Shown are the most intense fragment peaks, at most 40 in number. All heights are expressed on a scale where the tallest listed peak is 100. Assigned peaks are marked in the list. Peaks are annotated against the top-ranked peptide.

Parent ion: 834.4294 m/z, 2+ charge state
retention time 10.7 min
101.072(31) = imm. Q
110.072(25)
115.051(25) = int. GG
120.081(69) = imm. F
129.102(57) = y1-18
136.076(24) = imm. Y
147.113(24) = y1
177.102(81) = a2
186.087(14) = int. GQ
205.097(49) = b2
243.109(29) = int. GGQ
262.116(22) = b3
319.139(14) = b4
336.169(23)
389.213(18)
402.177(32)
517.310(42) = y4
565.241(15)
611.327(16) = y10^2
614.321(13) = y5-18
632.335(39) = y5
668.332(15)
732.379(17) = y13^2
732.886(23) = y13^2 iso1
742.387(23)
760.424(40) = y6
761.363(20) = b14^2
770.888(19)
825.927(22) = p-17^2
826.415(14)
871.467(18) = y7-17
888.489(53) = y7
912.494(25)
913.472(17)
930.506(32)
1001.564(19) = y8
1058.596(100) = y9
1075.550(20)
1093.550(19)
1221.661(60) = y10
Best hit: GFGGQYGIQKDRVDK
Confidence in the match: secure
Alternative assignments: nothing close
Formula: C73H114N22O23 | Calculated monoisotopic mass: 1666.8427 Da | Error: +0.9 ppm | Bond coverage: 11 of 14 | Protein match: Hematopoietic lineage cell-specific protein (HCLS1, P14317) | Residues: 193-207 | Organism: Homo sapiens | Observed mass: 1666.844 Da

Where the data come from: This sample is of Homo sapiens origin. Sample conditions: material: peripheral blood mononuclear cells; treatment: untreated control; extract: nuclear proteins; method: Q Exactive LC-MS/MS. Digest: trypsin. For these spectra the fragmentation method was HCD.